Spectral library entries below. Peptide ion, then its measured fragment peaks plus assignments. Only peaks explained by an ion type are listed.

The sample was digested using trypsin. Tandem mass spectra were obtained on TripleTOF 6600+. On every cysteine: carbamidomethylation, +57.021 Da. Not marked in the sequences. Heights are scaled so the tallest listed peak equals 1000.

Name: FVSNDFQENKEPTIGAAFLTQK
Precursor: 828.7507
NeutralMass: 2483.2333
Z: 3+
peaks:
  120.08: 423  # Imm-F
  129.10: 238  # y1-H2O
  147.12: 79  # y1
  219.15: 1000  # a2
  242.15: 158  # IGA internal
  247.15: 460  # b2
  317.11: 211  # SND internal
  334.17: 132  # b3
  376.22: 132  # y3
  464.18: 79  # SNDF internal
  489.31: 159  # y4
  490.26: 53  # FLTQ internal
  563.25: 106  # b5
  573.83: 158  # y11(2+)
  636.37: 160  # y5
  707.42: 211  # y6
  778.45: 158  # y7
  835.47: 792  # y8
  948.55: 396  # y9
  967.43: 106  # b8
  1049.60: 185  # y10
  1081.46: 106  # b9
  1111.04: 68  # y20-NH3(2+)
  1119.57: 606  # y20(2+)
  1146.65: 891  # y11
  1160.59: 79  # y21-NH3(2+)
  1169.58: 34  # b21(2+)
  1191.54: 132  # b10-H2O
  1275.70: 188  # y12
  1321.58: 185  # b11-NH3
  1338.61: 317  # b11
  1757.87: 106  # y16-NH3
  1921.99: 158  # y17
  2220.09: 132  # y20-H2O
Assignment confidence: 99%

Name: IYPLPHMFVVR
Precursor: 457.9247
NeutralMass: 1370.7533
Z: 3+
peaks:
  136.08: 290  # Imm-Y
  183.15: 116  # PL-CO internal
  211.15: 84  # PL internal
  235.12: 46  # PH internal
  249.16: 443  # a2
  277.16: 125  # b2
  445.26: 23  # PLPH internal
  520.33: 46  # y4
  576.30: 18  # PLPHM internal
  651.37: 107  # y5
  788.43: 121  # y6
  885.48: 1000  # y7
  998.57: 66  # y8
  1095.62: 520  # y9
  1258.69: 58  # y10
Assignment confidence: 99%

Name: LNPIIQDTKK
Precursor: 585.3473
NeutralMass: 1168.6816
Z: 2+
peaks:
  129.10: 18  # y1-H2O
  147.11: 43  # y1
  183.15: 43  # PI-CO internal
  200.14: 49  # a2
  211.11: 74  # b2-NH3
  211.15: 12  # PI internal
  228.13: 302  # b2
  376.26: 37  # y3
  410.28: 12  # a4
  438.27: 49  # b4
  452.29: 12  # PIIQ internal
  619.34: 74  # y5
  668.37: 18  # PIIQDT internal
  732.43: 235  # y6
  845.51: 105  # y7
  924.55: 18  # y8-H2O
  942.56: 944  # y8
  1023.57: 12  # b9
  1056.60: 37  # y9
  1169.68: 1000  # precursor
Assignment confidence: 99%